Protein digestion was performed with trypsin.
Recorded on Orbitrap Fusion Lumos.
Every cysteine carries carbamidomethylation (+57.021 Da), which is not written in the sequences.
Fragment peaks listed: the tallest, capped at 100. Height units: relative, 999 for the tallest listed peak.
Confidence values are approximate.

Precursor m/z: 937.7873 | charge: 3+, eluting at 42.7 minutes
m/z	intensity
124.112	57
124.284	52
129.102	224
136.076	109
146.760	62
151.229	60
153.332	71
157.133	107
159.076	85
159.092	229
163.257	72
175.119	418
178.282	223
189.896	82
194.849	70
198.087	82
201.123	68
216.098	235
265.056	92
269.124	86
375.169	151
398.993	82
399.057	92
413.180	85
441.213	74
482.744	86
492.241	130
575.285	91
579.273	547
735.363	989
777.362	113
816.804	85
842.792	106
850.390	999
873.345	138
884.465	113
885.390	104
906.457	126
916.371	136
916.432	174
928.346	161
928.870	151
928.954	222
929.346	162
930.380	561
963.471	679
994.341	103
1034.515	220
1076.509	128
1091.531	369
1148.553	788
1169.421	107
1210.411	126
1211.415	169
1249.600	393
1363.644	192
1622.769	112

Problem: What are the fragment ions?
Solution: y1 +R (175.119); y4 +TTD (492.241); y5 +S (579.273); y7 +GV (735.363); y8 +D (850.390); y9 +I (963.471); y10 +A (1034.515); y11 +G (1091.531); y12 +G (1148.553); y13 +T (1249.600); y14 +N (1363.644); y17 +TGT (1622.769); b3 +MKD (375.169); b5 +LS (575.285); b10 (1076.509); b19-NH3^2 (916.432); int TG (159.076); int NT-H2O (198.087); int LS (201.123); int NT (216.098)

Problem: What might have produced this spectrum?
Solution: MKDLSSNTQALTGTNTGGAIDGVSTTDR, very high

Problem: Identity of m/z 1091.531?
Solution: m/z 1091.531, ion y11, the last 11 residues (GAIDGVSTTDR), charge 1+.

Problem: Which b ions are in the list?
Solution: b3, b5 and b10.